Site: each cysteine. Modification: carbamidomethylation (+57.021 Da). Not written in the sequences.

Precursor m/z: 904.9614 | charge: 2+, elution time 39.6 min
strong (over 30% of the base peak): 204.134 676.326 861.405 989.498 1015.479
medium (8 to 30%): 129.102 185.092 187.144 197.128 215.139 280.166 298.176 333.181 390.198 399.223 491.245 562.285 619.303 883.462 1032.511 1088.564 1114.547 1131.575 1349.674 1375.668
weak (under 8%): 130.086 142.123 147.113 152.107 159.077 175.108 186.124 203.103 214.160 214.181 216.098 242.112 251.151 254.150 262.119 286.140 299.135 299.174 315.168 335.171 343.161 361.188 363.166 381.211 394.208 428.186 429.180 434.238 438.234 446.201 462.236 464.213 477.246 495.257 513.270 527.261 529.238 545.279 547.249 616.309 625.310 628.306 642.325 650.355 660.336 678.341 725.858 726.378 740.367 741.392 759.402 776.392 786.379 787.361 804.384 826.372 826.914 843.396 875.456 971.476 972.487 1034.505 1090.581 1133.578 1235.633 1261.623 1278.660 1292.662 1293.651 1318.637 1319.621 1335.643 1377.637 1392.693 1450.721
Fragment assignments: nothing assigned
Suggested sequence: none found

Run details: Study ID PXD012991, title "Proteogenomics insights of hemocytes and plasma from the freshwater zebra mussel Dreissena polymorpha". Species: Dreissena polymorpha. Protein digestion was performed with trypsin. Spectra from Q Exactive.